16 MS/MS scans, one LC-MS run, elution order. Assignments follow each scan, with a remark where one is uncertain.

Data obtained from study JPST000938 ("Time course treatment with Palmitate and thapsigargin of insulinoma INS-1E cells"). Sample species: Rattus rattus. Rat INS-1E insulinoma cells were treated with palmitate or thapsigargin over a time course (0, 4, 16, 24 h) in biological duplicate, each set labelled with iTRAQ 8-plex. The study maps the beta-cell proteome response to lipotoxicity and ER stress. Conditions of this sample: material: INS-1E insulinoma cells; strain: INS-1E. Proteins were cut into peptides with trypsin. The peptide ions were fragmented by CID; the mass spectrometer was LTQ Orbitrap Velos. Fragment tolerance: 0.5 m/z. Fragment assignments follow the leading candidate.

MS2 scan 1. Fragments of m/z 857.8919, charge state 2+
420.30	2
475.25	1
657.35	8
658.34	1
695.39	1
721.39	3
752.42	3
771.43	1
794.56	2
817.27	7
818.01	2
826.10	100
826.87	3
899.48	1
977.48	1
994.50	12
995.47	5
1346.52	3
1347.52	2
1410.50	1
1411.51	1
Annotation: b_1 at 420.30, y_5 at 475.25, b_4 at 721.39, y_8 at 752.42, b_5-H2O at 817.27, y_10-NH3 at 977.48, y_10 at 994.50, y_10 iso1 at 995.47
Proposed peptides:
1. [iTRAQ8plex]-DGM[Oxidation]D[Dehydrated]NQGGYGSVGR: doubtful
2. [iTRAQ8plex]-D[Dehydrated]GM[Oxidation]DNQGGYGSVGR: doubtful

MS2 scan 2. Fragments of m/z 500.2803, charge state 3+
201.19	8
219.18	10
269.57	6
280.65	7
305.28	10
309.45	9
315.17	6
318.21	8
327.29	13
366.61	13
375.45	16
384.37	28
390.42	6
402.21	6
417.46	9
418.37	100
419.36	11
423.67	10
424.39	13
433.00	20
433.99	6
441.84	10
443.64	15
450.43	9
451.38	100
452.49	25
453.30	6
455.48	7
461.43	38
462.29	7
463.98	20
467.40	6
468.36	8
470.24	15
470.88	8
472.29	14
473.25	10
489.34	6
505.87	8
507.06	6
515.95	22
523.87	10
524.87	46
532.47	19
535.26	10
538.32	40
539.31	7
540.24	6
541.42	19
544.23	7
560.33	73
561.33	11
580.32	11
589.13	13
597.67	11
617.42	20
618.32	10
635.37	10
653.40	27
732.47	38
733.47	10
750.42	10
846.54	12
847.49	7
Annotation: b_4++ at 309.45, y_3++ at 327.29, y_4++ at 384.37, a_1 at 390.42, b_1 at 418.37, b_1 iso1 at 419.36, y_5++ at 441.84, y_1 at 451.38, y_1 iso1 at 452.49, a_2 at 461.43, y_6++ at 470.24, b_2 at 489.34, y_7++ at 505.87, b_8-H2O++ at 515.95, b_8++ at 524.87, a_3 or y_8-H2O++ at 532.47, y_2 at 538.32, y_2 iso1 at 539.31, y_8++ at 541.42, b_3 at 560.33, b_3 iso1 at 561.33, b_4 at 617.42, b_4 iso1 at 618.32, y_3-H2O at 635.37, y_3 at 653.40, b_5 at 732.47, b_5 iso1 at 733.47, y_4-NH3 at 750.42, b_6 at 846.54, b_6 iso1 at 847.49
Proposed peptides:
1. [iTRAQ8plex]-LAAGDNN[Deamidated]SK[iTRAQ8plex]: fairly confident
PTMs: an iTRAQ 8-plex tag on the N-terminus, deamidation on N7 and an iTRAQ 8-plex tag on K9
Theoretical neutral mass: 1497.8248 Da
Share of listed intensity explained: 69%
Source protein: IQ motif containing GTPase activating protein 1 (Iqgap1, A0A8I6AJK7)
Residues: 795-803

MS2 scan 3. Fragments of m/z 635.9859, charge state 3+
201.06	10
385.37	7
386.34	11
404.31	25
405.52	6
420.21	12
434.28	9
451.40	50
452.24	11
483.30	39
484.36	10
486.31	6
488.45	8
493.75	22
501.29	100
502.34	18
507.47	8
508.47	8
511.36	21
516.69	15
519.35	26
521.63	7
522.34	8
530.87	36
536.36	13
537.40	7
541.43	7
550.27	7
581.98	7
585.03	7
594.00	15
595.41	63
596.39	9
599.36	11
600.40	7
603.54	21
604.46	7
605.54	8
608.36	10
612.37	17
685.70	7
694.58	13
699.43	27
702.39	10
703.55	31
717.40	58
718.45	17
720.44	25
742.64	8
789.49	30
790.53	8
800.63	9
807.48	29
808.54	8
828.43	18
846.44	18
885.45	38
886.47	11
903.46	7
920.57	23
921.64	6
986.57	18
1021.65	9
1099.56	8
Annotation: y_3 or b_1 at 404.31, y_4-H2O at 483.30, y_4-H2O iso1 at 484.36, y_9++ at 493.75, y_4 at 501.29, b_2 at 519.35, b_8++ at 530.87, y_10-H2O++ at 541.43, y_10++ at 550.27, y_11-H2O++ at 585.03, y_11++ at 594.00, b_9++ at 595.41, y_5-H2O at 612.37, y_13++ or b_11-H2O++ at 694.58, y_6-H2O at 699.43, b_4-H2O at 702.39, b_11++ at 703.55, y_6 at 717.40, y_6 iso1 at 718.45, b_4 at 720.44, b_5-H2O at 789.49, b_5-H2O iso1 at 790.53, b_5 at 807.48, b_5 iso1 at 808.54, y_7-H2O at 828.43, y_7 at 846.44, y_8 at 903.46, b_6 at 920.57, b_6 iso1 at 921.64, y_9 or b_7-NH3 at 986.57, y_10 at 1099.56
Proposed peptides:
1. [iTRAQ8plex]-VDNSSLT[Dehydrated]GESEPQTR: leaning

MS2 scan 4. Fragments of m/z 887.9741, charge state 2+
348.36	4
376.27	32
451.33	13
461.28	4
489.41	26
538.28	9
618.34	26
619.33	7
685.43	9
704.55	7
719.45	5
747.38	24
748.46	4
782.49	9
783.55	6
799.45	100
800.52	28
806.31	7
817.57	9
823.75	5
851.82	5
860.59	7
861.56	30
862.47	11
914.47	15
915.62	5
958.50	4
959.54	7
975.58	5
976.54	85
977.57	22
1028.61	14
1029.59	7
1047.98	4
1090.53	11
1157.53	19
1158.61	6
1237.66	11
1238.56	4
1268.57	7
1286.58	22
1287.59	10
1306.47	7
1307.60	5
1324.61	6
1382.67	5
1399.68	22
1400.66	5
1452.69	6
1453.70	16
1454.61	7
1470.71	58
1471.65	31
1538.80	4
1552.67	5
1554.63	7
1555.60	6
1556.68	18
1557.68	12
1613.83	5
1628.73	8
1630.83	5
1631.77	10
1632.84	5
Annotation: a_1 at 348.36, b_1 at 376.27, y_1 at 451.33, a_2 at 461.28, b_2 at 489.41, y_2 at 538.28, b_3 at 618.34, b_3 iso1 at 619.33, y_3 at 685.43, a_4 at 719.45, b_4 at 747.38, b_4 iso1 at 748.46, y_4-NH3 at 782.49, y_4 at 799.45, y_4 iso1 at 800.52, b_5 at 861.56, b_5 iso1 at 862.47, y_5 at 914.47, y_5 iso1 at 915.62, b_6-H2O at 958.50, b_6-NH3 at 959.54, b_6 at 976.54, b_6 iso1 at 977.57, y_6 at 1028.61, y_6 iso1 at 1029.59, b_7 at 1090.53, y_7 at 1157.53, y_7 iso1 at 1158.61, b_8 at 1237.66, b_8 iso1 at 1238.56, y_8-H2O at 1268.57, y_8 at 1286.58, y_8 iso1 at 1287.59, b_9 at 1324.61, y_9-NH3 at 1382.67, y_9 at 1399.68, y_9 iso1 at 1400.66
Proposed peptides:
1. [iTRAQ8plex]-AIEENN[Deamidated]NFSK[iTRAQ8plex]: tentative
2. [iTRAQ8plex]-ALEENN[Deamidated]NFSK[iTRAQ8plex]: tentative

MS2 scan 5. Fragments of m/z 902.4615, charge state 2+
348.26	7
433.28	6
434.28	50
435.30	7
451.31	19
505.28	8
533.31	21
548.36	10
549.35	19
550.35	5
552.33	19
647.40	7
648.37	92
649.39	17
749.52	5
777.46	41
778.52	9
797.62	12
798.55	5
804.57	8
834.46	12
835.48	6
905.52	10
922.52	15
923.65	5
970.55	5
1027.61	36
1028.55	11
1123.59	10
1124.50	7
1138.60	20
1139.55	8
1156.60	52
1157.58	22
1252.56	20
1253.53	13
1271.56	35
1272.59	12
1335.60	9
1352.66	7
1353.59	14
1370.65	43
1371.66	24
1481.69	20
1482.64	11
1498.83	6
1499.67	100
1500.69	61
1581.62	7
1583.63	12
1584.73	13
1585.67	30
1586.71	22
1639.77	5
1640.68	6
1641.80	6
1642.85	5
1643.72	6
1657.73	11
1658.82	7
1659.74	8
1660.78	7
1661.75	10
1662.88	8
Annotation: y_1-H2O at 433.28, b_1 at 434.28, b_1 iso1 at 435.30, y_1 at 451.31, a_2 at 505.28, b_2 at 533.31, y_2 at 552.33, b_3 at 648.37, b_3 iso1 at 649.39, a_4 at 749.52, b_4 at 777.46, b_4 iso1 at 778.52, b_5 at 834.46, b_5 iso1 at 835.48, b_6 at 905.52, y_5 at 970.55, y_6 at 1027.61, y_6 iso1 at 1028.55, b_7 at 1123.59, b_7 iso1 at 1124.50, y_7-H2O at 1138.60, y_7 at 1156.60, y_7 iso1 at 1157.58, b_8 at 1252.56, b_8 iso1 at 1253.53, y_8 at 1271.56, y_8 iso1 at 1272.59, b_9-H2O at 1335.60, y_9-H2O at 1352.66, b_9 at 1353.59, y_9 at 1370.65, y_9 iso1 at 1371.66
Proposed peptides:
1. [iTRAQ8plex]-EVDEGAW[Dioxidation]ETK[iTRAQ8plex]: fairly confident
PTMs: an iTRAQ 8-plex tag on the N-terminus, dioxidation on W7 and an iTRAQ 8-plex tag on K10
Theoretical neutral mass: 1802.9148 Da
Share of listed intensity explained: 59%
Source protein: Protein LYRIC (Mtdh, Q9Z1W6)
Residues: 185-194

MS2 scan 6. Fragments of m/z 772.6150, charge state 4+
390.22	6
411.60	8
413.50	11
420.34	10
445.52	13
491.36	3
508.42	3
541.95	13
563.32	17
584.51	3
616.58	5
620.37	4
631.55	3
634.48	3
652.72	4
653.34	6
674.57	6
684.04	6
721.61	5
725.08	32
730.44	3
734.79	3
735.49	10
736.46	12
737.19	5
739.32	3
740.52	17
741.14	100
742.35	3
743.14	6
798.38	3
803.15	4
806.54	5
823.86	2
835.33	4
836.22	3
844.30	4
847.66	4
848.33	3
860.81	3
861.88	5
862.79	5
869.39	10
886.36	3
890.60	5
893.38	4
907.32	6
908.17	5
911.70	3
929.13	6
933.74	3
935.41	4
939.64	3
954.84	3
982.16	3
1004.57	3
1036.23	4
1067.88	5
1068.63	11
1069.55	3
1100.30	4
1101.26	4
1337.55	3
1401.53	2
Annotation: b_1 at 420.34, y_7++ at 445.52, b_2 at 491.36, y_15+++ at 563.32, b_4 at 735.49, y_15++ at 844.30, b_15++ at 929.13, b_18++ at 1100.30, b_10 at 1401.53
Proposed peptides:
1. [iTRAQ8plex]-DAEDAM[Dioxidation]DAMDGAVLDGRELRVQM[Oxidation]AR: doubtful
2. [iTRAQ8plex]-DAEDAMDAM[Dioxidation]DGAVLDGRELRVQM[Oxidation]AR: doubtful

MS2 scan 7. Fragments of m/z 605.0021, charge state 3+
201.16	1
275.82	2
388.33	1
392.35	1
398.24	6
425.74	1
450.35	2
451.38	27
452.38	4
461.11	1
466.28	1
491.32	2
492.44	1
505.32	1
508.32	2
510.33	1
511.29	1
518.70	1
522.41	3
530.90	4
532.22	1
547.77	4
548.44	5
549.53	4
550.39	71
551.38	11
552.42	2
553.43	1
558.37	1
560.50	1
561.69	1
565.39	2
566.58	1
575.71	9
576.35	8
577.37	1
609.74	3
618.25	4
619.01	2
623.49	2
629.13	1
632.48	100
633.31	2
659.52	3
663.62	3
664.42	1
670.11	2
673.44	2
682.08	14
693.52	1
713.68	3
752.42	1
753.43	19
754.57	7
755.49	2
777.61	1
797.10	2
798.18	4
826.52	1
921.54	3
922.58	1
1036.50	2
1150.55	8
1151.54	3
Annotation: y_1 at 451.38, b_2 at 491.32, b_2 iso1 at 492.44, y_7++ at 530.90, y_2 at 550.39, y_2 iso1 at 551.38, b_8++ at 575.71, b_9-H2O++ at 623.49, b_9++ at 632.48, y_3 at 663.62, y_3 iso1 at 664.42, b_10++ at 682.08, b_4 at 753.43, b_4 iso1 at 754.57, b_6 at 921.54, b_6 iso1 at 922.58, b_8 at 1150.55, b_8 iso1 at 1151.54
Proposed peptides:
1. [iTRAQ8plex]-GEDFPAN[Deamidated]NIVK[iTRAQ8plex]: confident
PTMs: an iTRAQ 8-plex tag on the N-terminus, deamidation on N7 and an iTRAQ 8-plex tag on K11
Theoretical neutral mass: 1811.9879 Da
Share of listed intensity explained: 74%
Source protein: Translocon-associated protein subunit alpha (Ssr1, Q7TPJ0)
Residues: 93-103

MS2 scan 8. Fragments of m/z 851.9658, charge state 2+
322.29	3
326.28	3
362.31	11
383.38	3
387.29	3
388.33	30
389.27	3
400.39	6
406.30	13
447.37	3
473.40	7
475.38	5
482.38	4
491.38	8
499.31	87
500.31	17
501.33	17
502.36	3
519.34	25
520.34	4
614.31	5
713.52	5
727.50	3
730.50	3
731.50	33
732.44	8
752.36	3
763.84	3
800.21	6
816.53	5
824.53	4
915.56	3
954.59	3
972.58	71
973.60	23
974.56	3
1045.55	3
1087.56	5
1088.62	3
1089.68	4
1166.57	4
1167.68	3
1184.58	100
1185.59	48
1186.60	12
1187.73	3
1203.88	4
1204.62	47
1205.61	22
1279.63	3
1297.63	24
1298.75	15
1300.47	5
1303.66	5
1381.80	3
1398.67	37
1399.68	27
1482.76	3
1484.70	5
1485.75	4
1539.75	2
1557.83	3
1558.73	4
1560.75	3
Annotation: y_3-NH3 at 326.28, y_4 at 400.39, b_1 at 406.30, a_2 at 491.38, y_5 at 499.31, y_5 iso1 at 500.31, b_2 at 519.34, b_2 iso1 at 520.34, y_6 at 614.31, b_4-H2O at 713.52, y_7 at 727.50, b_4 at 731.50, b_4 iso1 at 732.44, y_9 at 915.56, y_10-H2O at 954.59, y_10 at 972.58, y_10 iso1 at 973.60, y_11 at 1087.56, y_11 iso1 at 1088.62, b_8 at 1089.68, y_12-H2O at 1166.57, y_12-H2O iso1 at 1167.68, y_12 at 1184.58, y_12 iso1 at 1185.59, b_9 at 1204.62, b_9 iso1 at 1205.61, y_13-H2O at 1279.63, y_13 at 1297.63, y_13 iso1 at 1298.75, b_10 at 1303.66
Proposed peptides:
1. [iTRAQ8plex]-TLPDGSTLDVGPAR: confident
PTMs: an iTRAQ 8-plex tag on the N-terminus
Theoretical neutral mass: 1701.9204 Da
Share of listed intensity explained: 72%
Source protein: Beta-centractin (Actr1b, B2RYJ7)
Residues: 242-255

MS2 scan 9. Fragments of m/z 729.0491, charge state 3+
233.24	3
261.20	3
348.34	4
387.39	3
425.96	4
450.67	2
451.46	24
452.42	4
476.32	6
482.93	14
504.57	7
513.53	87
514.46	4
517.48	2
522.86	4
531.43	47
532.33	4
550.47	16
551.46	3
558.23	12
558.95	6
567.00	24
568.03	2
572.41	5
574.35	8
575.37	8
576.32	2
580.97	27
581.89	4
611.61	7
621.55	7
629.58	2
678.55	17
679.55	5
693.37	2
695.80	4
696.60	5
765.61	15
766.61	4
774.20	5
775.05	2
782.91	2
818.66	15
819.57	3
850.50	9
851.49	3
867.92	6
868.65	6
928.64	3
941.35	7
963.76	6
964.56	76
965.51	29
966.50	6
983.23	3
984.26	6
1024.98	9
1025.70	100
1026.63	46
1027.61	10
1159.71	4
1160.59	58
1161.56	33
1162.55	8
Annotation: y_1 at 451.46, y_1 iso1 at 452.42, b_6++ at 482.93, y_7++ at 513.53, b_7++ at 531.43, y_2 at 550.47, y_2 iso1 at 551.46, b_3 at 574.35, b_8++ at 580.97, y_9++ at 611.61, y_3 at 621.55, b_9++ at 629.58, y_4 at 678.55, y_4 iso1 at 679.55, y_5 at 765.61, y_5 iso1 at 766.61, b_13++ at 818.66, b_5 at 850.50, b_5 iso1 at 851.49, y_6 at 928.64, b_6 at 964.56, b_6 iso1 at 965.51, y_7 at 1025.70, y_7 iso1 at 1026.63, b_8 at 1160.59, b_8 iso1 at 1161.56
Proposed peptides:
1. [iTRAQ8plex]-DGD[Dehydrated]FENPVPYSGAVK[iTRAQ8plex]: tentative
2. [iTRAQ8plex]-D[Dehydrated]GDFENPVPYSGAVK[iTRAQ8plex]: tentative
Source protein: Endoplasmic reticulum resident protein 29 (Erp29, P52555)
Residues: 123-137

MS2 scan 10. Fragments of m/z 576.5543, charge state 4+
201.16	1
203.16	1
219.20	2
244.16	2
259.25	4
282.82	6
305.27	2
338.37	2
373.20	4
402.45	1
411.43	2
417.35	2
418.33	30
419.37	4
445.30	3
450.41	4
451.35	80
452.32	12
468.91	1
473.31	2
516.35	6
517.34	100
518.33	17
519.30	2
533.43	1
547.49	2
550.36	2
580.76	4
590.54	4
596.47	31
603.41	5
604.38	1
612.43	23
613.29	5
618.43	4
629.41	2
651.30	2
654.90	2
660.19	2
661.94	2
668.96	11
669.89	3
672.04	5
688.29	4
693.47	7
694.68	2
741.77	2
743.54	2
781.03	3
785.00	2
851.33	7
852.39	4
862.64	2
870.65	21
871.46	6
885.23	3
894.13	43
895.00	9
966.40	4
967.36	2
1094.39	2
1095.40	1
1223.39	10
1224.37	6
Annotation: y_2++ at 282.82, b_1 at 418.33, b_1 iso1 at 419.37, y_1 at 451.35, y_1 iso1 at 452.32, b_2 at 517.34, b_2 iso1 at 518.33, y_2-NH3 at 547.49, b_3-H2O at 596.47, y_8++ at 672.04, y_3 at 693.47, y_9++ at 781.03, b_11++ at 870.65, y_11++ at 894.13
Proposed peptides:
1. [iTRAQ8plex]-IVPEW[Dioxidation]QDYDQEIK[iTRAQ8plex]: fairly confident
PTMs: an iTRAQ 8-plex tag on the N-terminus, dioxidation on W5 and an iTRAQ 8-plex tag on K13
Theoretical neutral mass: 2302.1943 Da
Share of listed intensity explained: 67%

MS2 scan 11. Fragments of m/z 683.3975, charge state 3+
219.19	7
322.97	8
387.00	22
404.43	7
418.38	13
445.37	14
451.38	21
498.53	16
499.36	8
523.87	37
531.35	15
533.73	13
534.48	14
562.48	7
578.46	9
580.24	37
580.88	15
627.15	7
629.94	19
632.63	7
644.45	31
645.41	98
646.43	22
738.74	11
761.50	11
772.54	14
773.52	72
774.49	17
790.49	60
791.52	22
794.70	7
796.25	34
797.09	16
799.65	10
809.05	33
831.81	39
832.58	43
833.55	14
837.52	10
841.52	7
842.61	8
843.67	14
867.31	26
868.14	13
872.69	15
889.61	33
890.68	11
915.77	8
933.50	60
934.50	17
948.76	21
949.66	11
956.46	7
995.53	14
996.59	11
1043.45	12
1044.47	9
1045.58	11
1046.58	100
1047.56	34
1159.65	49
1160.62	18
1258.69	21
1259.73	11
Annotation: b_1 at 404.43, y_5++ at 445.37, y_1 at 451.38, b_7++ at 523.87, y_2 at 534.48, b_8++ at 580.24, b_9++ at 629.94, y_3-H2O at 644.45, y_3-NH3 at 645.41, y_3-NH3 iso1 at 646.43, y_4-H2O at 772.54, y_4 at 790.49, y_4 iso1 at 791.52, b_12++ at 799.65, y_5 at 889.61, y_5 iso1 at 890.68, b_6 at 933.50, b_6 iso1 at 934.50, b_7 at 1046.58, b_7 iso1 at 1047.56, b_8 at 1159.65, b_8 iso1 at 1160.62, b_9 at 1258.69, b_9 iso1 at 1259.73
Proposed peptides:
1. [iTRAQ8plex]-VLDDGELLVQQT[Dehydrated]K[iTRAQ8plex]: fairly confident
PTMs: an iTRAQ 8-plex tag on the N-terminus, dehydration on T12 and an iTRAQ 8-plex tag on K13
Theoretical neutral mass: 2047.1775 Da
Share of listed intensity explained: 54%
Source protein: Vesicle-fusing ATPase (Nsf, Q9QUL6)
Residues: 517-529

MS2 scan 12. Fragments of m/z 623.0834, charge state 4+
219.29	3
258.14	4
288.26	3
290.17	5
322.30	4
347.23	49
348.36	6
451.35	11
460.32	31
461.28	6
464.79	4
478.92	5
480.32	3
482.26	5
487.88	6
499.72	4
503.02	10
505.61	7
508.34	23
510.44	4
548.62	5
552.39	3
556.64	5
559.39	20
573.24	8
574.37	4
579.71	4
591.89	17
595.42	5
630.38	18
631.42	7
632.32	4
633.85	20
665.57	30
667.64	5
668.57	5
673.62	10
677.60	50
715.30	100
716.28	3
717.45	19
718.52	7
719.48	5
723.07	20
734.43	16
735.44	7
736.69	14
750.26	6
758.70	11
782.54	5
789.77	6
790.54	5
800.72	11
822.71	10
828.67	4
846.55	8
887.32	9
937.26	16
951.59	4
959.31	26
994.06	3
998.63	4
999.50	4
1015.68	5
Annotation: y_2 at 290.17, y_3 at 347.23, y_4 at 460.32, y_4 iso1 at 461.28, y_11++ or y_5 at 573.24, y_6 at 630.38, y_6 iso1 at 631.42, b_9++ at 673.62, y_7 at 717.45, y_7 iso1 at 718.52, b_10++ at 723.07, b_11++ at 758.70, b_12++ at 822.71, y_8 at 846.55, b_13++ at 887.32, b_15++ at 959.31, b_16++ at 1015.68
Proposed peptides:
1. [iTRAQ8plex]-SVIDLRP[Oxidation]EDVAQESGILGDR: tentative

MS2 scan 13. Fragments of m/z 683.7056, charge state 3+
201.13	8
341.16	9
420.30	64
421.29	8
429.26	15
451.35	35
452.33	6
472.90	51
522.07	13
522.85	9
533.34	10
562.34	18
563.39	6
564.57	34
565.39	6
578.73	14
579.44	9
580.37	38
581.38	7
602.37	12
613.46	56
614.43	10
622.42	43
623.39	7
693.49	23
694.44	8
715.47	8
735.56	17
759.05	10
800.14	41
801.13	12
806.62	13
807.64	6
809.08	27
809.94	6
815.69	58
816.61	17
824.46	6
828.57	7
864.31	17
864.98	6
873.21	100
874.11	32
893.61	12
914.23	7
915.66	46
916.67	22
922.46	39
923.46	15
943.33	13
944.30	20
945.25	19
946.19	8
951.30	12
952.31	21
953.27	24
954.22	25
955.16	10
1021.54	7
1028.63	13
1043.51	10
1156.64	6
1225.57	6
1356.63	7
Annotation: nothing assigned
Proposed peptides: unknown

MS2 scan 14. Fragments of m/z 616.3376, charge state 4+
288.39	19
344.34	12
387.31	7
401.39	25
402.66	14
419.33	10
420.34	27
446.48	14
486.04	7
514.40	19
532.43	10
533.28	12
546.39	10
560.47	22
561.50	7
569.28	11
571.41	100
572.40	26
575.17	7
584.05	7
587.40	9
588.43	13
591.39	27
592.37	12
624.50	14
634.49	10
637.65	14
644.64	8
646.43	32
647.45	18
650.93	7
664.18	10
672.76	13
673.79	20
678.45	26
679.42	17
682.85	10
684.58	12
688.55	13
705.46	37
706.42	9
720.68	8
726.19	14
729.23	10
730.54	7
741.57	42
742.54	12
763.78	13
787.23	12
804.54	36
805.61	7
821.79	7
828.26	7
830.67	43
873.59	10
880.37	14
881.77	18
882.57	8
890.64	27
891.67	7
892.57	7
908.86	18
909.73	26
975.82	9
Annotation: y_2 at 288.39, y_3 at 387.31, b_1 at 419.33, b_2-H2O at 514.40, b_2 at 532.43, y_5 at 591.39, y_5 iso1 at 592.37, b_3 at 646.43, y_6 at 678.45, b_10++ or y_13-H2O++ at 729.23, y_16++ at 908.86
Proposed peptides:
1. [iTRAQ8plex]-NLNPEDIDQLITISGM[Oxidation]VIR via the M+1 peak: tentative

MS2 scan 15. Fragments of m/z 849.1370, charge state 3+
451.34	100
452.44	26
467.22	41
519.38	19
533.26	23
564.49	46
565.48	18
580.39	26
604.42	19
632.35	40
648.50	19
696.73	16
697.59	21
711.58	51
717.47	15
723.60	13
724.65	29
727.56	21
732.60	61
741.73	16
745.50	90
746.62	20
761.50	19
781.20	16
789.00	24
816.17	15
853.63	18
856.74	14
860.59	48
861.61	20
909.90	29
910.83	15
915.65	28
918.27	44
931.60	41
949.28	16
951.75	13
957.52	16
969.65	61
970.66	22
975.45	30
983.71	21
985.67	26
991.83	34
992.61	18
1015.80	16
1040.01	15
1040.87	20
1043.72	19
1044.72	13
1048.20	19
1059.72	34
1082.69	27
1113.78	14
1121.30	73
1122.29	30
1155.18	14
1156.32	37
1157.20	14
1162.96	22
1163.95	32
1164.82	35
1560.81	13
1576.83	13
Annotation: y_1 at 451.34, y_1 iso1 at 452.44, b_2 at 519.38, y_2 at 564.49, y_2 iso1 at 565.48, a_3 at 604.42, b_3 at 632.35, y_3 at 711.58, y_9++ or b_11-H2O++ at 723.60, b_4-H2O at 727.56, b_11++ at 732.60, b_4 at 745.50, b_4 iso1 at 746.62, b_12++ at 789.00, y_11++ at 816.17, b_13++ at 853.63, b_6 at 915.65, b_14++ at 918.27, y_14++ at 957.52, y_5 at 969.65, y_5 iso1 at 970.66, b_15++ at 991.83, b_7 at 1043.72, b_7 iso1 at 1044.72, b_16++ at 1048.20, y_6 at 1082.69, b_12 at 1576.83
Proposed peptides:
1. [iTRAQ8plex]-DVLLVAQGEM[Dioxidation]ALEEFLK[iTRAQ8plex]: fairly confident
PTMs: an iTRAQ 8-plex tag on the N-terminus, dioxidation on M10 and an iTRAQ 8-plex tag on K17
Theoretical neutral mass: 2544.3971 Da
Share of listed intensity explained: 49%

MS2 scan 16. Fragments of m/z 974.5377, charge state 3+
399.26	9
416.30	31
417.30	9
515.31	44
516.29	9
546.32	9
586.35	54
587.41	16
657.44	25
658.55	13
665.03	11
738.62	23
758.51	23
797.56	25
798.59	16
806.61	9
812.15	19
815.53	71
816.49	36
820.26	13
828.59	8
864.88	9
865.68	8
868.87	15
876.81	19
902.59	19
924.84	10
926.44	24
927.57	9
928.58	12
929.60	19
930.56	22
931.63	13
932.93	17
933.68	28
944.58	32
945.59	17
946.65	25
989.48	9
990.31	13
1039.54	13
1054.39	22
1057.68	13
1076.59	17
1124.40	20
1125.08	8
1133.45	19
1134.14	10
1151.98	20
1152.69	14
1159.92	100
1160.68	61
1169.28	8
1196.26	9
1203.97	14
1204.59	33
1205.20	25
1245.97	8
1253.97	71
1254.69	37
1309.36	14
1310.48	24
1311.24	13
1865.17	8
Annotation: nothing assigned
Proposed peptides: unknown